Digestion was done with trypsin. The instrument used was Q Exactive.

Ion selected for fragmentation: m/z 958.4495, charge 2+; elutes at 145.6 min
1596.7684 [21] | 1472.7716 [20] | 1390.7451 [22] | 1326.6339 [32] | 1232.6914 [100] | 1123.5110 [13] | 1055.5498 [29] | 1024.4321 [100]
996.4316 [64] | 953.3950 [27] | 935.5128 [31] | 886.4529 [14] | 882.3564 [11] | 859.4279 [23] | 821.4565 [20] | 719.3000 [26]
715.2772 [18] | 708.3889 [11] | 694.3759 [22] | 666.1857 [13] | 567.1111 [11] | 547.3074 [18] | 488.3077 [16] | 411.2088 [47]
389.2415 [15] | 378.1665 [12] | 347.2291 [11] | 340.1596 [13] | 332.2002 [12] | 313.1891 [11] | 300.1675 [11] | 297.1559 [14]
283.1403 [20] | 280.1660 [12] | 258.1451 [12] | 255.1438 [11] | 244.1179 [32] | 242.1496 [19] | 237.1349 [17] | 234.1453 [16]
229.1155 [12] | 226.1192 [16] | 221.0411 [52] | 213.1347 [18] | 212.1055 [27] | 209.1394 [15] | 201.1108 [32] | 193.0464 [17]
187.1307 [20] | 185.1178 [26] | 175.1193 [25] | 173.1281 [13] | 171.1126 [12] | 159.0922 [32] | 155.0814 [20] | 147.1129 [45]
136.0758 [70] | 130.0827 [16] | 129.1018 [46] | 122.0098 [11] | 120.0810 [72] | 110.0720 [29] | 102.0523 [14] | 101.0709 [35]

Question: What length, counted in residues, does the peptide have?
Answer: Residues: 18.

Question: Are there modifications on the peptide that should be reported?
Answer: Yes. On the peptide: methylthio (MMTS) blocking on C1 and methylthio (MMTS) blocking on C5.

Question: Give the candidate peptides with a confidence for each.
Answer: C(mmts)AVGC(mmts)GTPTVLQFAELSK
Probability correct: 90%

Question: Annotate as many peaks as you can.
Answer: 101.0709 immonium Q | 120.0810 immonium F | 122.0098 a(1) | 129.1018 y(1)-H2O | 147.1129 y(1) | 193.0464 a(2) | 221.0411 b(2) | 234.1453 y(2) | 347.2291 y(3) | 547.3074 y(5) | 666.1857 b(7)-H2O | 694.3759 y(6) | 935.5128 y(8) | 1232.6914 y(11) | 1390.7451 y(13) | 1596.7684 y(15)

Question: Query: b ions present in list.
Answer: b2.

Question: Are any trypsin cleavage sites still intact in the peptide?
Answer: None were missed.